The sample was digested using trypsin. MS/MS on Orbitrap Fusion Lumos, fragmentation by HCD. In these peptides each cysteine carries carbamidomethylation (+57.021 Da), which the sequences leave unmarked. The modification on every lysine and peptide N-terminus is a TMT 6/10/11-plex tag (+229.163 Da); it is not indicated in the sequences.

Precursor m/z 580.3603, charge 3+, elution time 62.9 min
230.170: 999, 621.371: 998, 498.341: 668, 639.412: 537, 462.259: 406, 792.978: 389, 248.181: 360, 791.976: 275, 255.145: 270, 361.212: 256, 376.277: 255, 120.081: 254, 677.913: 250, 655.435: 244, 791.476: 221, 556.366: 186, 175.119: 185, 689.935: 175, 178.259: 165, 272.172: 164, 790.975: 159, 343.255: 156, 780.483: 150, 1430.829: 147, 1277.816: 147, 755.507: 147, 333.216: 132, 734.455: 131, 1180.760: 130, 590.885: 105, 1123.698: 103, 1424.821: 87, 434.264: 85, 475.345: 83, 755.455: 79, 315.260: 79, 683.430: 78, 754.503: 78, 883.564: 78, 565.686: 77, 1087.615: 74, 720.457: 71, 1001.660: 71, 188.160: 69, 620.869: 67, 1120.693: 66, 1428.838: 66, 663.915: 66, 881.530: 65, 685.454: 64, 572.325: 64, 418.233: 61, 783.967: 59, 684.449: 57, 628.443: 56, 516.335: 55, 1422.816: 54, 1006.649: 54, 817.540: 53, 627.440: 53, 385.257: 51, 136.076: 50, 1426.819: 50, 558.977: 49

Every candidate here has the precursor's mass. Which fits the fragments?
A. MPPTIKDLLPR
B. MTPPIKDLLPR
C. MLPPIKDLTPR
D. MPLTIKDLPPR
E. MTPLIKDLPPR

It's B: MTPPIKDLLPR.

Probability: 99%
Fragment assignments: y1 175.119 | cleaved tag 230.170 | y2-17 255.145 | y2 272.172 | a1 333.216 | b1 361.212 | y3 385.257 | a2 434.264 | b2 462.259 | y4 498.341 | y8^2 590.885 | b7^2 621.371 | y9^2 639.412 | b8^2 677.913 | int(PIKD) 683.430 | y10^2 689.935 | b9^2 734.455 | int(PPIKD) 780.483 | y8 1180.760 | y9 1277.816